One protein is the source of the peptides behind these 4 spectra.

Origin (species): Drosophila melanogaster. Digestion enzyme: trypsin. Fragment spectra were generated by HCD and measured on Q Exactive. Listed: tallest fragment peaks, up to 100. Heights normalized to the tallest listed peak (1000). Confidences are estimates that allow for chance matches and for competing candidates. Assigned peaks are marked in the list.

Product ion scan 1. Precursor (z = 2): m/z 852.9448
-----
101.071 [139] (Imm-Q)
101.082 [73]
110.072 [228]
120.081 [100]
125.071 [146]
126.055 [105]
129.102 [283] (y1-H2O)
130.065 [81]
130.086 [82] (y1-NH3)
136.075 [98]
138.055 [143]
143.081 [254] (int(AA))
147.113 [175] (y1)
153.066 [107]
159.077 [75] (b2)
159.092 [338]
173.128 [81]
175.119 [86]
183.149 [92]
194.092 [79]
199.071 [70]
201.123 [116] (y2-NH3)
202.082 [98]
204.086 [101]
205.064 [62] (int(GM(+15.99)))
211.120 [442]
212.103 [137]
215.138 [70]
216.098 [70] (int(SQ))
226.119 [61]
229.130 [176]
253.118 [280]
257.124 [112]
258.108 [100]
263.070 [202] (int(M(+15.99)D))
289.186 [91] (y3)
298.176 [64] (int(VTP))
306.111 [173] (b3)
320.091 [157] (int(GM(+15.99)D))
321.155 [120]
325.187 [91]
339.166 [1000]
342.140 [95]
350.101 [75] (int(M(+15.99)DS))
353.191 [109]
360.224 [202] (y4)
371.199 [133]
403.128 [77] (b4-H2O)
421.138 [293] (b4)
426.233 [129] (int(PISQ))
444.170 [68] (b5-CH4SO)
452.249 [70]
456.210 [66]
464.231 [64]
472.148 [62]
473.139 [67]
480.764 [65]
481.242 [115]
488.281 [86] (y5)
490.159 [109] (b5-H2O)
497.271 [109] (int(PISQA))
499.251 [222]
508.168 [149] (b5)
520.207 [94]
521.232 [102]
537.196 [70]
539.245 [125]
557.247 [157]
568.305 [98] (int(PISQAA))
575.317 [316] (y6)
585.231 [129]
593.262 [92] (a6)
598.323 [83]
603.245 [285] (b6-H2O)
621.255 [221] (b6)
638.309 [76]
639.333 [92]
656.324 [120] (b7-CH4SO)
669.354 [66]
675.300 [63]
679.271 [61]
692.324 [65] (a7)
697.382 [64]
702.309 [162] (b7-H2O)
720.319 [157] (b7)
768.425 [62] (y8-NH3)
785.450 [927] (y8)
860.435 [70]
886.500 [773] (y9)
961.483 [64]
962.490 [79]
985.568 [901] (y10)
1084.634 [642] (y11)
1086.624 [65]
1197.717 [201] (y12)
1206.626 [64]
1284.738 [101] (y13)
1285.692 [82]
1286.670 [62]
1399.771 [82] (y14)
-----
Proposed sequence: TGM(+15.99)DSLVVTPISQAAAK [almost certain, 99%]

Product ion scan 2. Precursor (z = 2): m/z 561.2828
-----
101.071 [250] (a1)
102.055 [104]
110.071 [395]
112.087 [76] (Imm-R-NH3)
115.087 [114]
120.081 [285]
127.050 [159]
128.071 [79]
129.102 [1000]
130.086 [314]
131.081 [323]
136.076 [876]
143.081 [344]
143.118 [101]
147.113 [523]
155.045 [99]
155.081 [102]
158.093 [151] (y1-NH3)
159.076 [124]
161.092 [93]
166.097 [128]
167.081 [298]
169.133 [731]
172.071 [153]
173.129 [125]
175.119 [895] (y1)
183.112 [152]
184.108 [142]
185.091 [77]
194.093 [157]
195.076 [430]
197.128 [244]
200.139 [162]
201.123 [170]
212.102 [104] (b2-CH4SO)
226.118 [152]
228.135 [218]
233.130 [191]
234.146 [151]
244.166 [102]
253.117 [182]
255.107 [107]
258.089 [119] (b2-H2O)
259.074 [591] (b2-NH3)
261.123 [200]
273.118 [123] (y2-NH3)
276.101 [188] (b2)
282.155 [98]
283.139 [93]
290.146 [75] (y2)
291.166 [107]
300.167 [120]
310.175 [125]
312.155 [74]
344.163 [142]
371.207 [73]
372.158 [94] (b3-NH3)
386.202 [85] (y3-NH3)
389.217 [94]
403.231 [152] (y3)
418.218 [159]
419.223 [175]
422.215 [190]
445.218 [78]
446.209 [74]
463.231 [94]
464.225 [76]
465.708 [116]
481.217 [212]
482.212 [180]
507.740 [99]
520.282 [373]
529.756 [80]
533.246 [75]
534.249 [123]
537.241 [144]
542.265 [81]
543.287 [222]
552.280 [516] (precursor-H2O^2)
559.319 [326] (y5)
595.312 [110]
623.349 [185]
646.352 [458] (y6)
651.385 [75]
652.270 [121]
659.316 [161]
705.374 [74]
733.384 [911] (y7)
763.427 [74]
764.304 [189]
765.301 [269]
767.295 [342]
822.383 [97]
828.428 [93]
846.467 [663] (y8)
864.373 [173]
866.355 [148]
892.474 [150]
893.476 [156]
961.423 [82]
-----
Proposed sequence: QM(+15.99)ISSGVLDR [almost certain, 99%]

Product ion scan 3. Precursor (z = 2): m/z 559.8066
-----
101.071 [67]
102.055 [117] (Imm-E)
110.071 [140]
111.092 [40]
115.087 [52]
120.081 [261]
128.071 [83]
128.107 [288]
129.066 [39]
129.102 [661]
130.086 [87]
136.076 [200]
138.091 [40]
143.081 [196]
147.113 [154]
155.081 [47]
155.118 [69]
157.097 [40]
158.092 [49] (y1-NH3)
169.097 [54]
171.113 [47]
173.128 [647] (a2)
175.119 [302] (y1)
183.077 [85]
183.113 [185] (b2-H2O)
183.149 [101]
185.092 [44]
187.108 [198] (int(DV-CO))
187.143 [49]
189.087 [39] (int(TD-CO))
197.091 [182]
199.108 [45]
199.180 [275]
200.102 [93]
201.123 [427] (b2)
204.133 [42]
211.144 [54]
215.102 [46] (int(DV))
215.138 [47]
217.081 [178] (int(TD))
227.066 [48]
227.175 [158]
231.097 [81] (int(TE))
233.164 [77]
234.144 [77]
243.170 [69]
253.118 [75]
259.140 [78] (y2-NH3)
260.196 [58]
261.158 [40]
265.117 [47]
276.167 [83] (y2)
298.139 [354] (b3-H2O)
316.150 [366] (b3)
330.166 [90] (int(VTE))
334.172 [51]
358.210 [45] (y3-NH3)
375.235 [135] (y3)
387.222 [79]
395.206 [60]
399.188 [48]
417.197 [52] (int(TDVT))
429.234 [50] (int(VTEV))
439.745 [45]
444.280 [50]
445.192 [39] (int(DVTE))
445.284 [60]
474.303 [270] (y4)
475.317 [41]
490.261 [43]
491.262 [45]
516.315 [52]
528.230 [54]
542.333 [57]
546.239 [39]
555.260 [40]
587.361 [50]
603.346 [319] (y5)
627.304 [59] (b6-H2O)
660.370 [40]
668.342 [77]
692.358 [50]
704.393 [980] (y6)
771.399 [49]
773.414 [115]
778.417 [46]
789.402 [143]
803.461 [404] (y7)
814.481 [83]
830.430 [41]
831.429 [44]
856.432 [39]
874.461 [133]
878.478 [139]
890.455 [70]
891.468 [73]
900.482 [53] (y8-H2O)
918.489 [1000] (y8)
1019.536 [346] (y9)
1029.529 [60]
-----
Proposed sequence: VTDVTEVVTR [almost certain, 99%]

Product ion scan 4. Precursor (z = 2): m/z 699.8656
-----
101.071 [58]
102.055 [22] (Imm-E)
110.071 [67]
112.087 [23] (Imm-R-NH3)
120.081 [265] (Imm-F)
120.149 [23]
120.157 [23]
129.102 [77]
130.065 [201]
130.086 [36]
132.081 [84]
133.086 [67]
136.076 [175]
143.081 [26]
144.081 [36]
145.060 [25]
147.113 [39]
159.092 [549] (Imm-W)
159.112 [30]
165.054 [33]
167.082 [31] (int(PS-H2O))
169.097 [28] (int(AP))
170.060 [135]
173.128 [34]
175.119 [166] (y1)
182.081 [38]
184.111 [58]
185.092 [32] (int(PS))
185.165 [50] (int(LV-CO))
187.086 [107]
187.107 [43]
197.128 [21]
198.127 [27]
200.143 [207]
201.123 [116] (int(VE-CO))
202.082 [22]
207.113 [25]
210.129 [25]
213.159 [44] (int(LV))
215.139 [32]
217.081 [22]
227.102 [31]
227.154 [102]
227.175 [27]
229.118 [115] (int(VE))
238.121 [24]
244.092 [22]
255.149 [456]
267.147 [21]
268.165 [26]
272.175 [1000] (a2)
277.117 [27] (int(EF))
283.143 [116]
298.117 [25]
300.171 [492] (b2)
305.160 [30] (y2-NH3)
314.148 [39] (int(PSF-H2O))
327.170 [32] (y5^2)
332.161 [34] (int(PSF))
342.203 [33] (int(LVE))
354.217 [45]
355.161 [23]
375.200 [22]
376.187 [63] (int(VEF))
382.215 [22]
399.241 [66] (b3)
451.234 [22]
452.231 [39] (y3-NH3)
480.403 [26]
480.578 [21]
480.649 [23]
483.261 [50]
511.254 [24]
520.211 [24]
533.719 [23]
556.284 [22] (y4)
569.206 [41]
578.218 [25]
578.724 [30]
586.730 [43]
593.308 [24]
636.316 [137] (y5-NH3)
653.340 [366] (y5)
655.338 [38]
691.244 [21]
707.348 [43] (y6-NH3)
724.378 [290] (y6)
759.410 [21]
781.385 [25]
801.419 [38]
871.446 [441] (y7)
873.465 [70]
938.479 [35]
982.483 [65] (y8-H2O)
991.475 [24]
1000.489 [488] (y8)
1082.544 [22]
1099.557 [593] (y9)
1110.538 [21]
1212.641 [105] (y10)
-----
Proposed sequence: WLVEFAPSFFR [almost certain, 99%]

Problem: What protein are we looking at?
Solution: ATP-dependent RNA helicase DHX8 (pea, A1Z9L3).

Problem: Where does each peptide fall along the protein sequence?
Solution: VTDVTEVVTR (326-335), QMISSGVLDR (426-435), TGMDSLVVTPISQAAAK (890-906), WLVEFAPSFFR (1193-1203).

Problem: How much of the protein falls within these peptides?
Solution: They cover 4% of the protein, 48 of its 1242 residues.